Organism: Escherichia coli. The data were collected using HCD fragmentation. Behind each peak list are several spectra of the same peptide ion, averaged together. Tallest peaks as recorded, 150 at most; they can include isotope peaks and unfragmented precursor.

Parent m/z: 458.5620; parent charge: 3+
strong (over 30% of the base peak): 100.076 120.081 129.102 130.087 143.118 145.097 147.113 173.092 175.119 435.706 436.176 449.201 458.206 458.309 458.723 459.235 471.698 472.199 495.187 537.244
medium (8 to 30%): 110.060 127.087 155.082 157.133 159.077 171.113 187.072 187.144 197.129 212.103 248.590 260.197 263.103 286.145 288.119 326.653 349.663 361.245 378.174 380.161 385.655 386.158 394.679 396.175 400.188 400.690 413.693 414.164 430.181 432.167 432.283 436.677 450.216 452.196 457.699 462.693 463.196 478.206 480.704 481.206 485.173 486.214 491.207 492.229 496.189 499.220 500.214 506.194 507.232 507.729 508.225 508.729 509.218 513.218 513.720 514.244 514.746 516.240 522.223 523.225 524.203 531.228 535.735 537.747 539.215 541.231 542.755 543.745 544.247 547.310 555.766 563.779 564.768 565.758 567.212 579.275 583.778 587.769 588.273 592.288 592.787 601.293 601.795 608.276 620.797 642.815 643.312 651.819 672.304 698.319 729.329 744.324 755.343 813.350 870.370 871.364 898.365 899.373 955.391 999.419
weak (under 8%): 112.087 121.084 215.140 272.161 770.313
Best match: ATGLDALFDATIK + a potassium ion in place of a proton (+37.956 Da) (site open) (99%)
Protein: Phosphopentomutase (deoB, P0A6K6)
Assignments:
147.113  y1
260.197  y2
361.245  y3
432.283  y4
547.310  y5
516.240  y9²⁺
601.293  y11²⁺
651.819  y12²⁺
173.092  b2
567.212  b6
129.102  y1-H2O
130.087  y1-NH3
507.232  y9-H2O²⁺
507.729  y9-NH3²⁺
563.779  y10-H2O²⁺
592.288  y11-H2O²⁺
642.815  y12-H2O²⁺
155.082  b2-H2O
212.103  b3-H2O
145.097  a2
539.215  a6
272.161  internal TGL
288.119  internal DAT
485.173  internal D[Cation:K]ALF
120.081  imm F
121.084  imm F iso1
592.787  y11-H2O²⁺ iso1
601.795  y11²⁺ iso1
643.312  y12-H2O²⁺ iso1